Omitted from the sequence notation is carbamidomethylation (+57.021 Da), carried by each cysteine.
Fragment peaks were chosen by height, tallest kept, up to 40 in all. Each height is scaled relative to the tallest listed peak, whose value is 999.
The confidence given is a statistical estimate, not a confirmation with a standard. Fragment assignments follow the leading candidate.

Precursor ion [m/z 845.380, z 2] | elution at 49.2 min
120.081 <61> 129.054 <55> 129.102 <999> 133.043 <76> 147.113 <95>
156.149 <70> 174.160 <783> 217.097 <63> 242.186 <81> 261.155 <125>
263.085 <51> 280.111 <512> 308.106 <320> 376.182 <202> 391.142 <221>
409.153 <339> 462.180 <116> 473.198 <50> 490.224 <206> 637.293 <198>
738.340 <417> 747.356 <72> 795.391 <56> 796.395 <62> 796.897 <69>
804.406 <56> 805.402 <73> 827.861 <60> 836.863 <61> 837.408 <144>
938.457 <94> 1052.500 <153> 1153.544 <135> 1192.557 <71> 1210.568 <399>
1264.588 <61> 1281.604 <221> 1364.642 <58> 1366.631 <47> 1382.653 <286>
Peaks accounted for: 147.113 (y1 +K), 261.155 (y3 +GG), 376.182 (y4 +D), 490.224 (y5 +N), 637.293 (y6 +F), 738.340 (y7 +T), 837.408 (y8 +V), 938.457 (y9 +T), 1052.500 (y10 +N), 1153.544 (y11 +T), 1210.568 (y12 +G), 1281.604 (y13 +A), 1382.653 (y14 +T), 308.106 (b2 +CF), 409.153 (b3 +T), 129.102 (y1-H2O), 473.198 (y5-NH3), 1192.557 (y12-H2O), 1264.588 (y13-NH3), 1364.642 (y14-H2O), 391.142 (b3-H2O), 462.180 (b4-H2O), 133.043 (a1), 280.111 (a2), 836.863 (precursor-NH3^2+), 120.081 (Imm-F)
Proposed peptides: {"CFTAGTNTVTFNDGGK": "99%"}
Chemical formula: C71H108N20O26S; Bonds covered: 13 of 15; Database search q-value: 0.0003; Source protein: Agglutinin-like protein 3 (ALS3, Q59L12); Taxon: Candida albicans; Precursor neutral mass: 1688.745 Da; Residues whose order the peaks leave open: C1-F2

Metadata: The sample was taken from Candida albicans. Proteomic identification of proteins carried by extracellular vesicles isolated from 48-h biofilms of Candida albicans, used to study the vesicles' roles in caspofungin tolerance, biofilm detachment and proteolytic activity. The deposited run covers vesicles from strain SC5314. Conditions of this sample: strain: SC5314; material: biofilm-derived extracellular vesicles; medium: RPMI 1640 with HEPES; time: 48 h biofilm growth. Enzyme: trypsin. The instrument used was Q Exactive HF.